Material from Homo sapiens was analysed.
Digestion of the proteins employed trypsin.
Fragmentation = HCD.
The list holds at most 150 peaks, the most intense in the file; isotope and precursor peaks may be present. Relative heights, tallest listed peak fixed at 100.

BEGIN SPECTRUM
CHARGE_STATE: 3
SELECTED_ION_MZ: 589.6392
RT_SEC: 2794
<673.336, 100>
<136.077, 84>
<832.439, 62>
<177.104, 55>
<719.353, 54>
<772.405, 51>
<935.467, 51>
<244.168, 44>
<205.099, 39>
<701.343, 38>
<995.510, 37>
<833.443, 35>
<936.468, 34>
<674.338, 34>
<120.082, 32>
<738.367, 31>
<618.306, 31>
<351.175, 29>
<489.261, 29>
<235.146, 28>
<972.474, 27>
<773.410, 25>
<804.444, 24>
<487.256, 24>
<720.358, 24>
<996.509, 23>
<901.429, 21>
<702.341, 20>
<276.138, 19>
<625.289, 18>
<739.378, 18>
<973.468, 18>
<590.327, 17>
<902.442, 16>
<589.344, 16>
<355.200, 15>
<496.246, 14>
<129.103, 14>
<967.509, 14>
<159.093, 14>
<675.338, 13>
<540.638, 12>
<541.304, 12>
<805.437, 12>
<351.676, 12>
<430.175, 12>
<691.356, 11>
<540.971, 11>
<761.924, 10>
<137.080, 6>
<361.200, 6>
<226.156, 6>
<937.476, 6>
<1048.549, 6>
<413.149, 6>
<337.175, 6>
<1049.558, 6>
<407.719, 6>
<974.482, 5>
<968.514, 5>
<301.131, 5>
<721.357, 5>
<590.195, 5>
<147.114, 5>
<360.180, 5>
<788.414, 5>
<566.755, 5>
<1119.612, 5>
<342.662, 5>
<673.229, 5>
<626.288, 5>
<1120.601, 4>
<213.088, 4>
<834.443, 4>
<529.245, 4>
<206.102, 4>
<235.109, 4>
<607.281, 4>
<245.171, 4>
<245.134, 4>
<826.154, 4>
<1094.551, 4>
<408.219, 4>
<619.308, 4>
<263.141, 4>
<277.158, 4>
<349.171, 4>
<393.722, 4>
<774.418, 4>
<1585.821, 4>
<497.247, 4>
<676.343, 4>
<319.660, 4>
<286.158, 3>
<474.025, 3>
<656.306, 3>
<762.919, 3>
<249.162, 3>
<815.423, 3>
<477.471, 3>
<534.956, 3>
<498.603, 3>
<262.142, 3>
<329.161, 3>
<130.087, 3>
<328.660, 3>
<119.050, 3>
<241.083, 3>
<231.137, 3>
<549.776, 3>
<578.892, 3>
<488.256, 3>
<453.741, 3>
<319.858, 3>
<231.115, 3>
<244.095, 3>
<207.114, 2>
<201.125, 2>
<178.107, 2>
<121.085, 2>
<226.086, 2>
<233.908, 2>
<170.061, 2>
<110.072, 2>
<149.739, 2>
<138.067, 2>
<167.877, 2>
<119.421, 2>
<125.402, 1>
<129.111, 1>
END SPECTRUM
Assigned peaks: 120.08 immonium F, 121.09 immonium F iso1, 129.10 y1-H2O, 130.09 y1-NH3, 136.08 immonium Y, 137.08 immonium Y iso1, 147.11 y1, 159.09 immonium W, 177.10 int(GF-CO), 178.11 int(GF-CO) iso1, 205.10 int(GF), 206.10 int(GF) iso1, 226.09 int(NE-H2O), 226.16 y2-H2O, 235.15 int(YV-CO), 244.10 int(NE), 244.17 y2, 245.13 b4++, 245.17 y2 iso1, 249.16 int(LY-CO), 263.14 int(YV), 276.14 int(FQ), 277.16 int(LY), 286.16 int(VW), 301.13 int(WN), 328.66 y5-NH3++, 337.18 y5++, 351.18 b6-H2O++, 351.68 b6-H2O++ iso1, 355.20 y3-H2O, 360.18 b6++, 361.20 b3, 407.72 b7-H2O++, 408.22 b7-H2O++ iso1, 430.18 int(WNE), 487.26 y4, 488.26 y4 iso1, 489.26 b4, 529.25 int(VWNE), 618.31 b5, 619.31 b5 iso1, 656.31 y5-NH3, 673.34 y5, 674.34 y5 iso1, 675.34 y5 iso2, 676.34 y5 iso3, 691.36 a6, 701.34 b6-H2O, 702.34 b6-H2O iso1, 719.35 b6, 720.36 b6 iso1, 721.36 b6 iso2, 772.41 y6, 773.41 y6 iso1, 774.42 y6 iso2, 804.44 a7, 832.44 b7, 833.44 b7 iso1, 834.44 b7 iso2, 935.47 y7, 936.47 y7 iso1, 937.48 y7 iso2, 967.51 a8, 968.51 a8 iso1, 995.51 b8, 996.51 b8 iso1, 1048.55 y8, 1049.56 y8 iso1
Possible identities:
  RGFQETLYVWNEPK - 0.99
Molecular formula: C82H119N21O23; Precursor error: +9.6 ppm; Bond coverage: 10 of 13; Organism: Homo sapiens; Observed mass: 1765.896 Da; Residues whose order the peaks leave open: R1-F3, N11-E12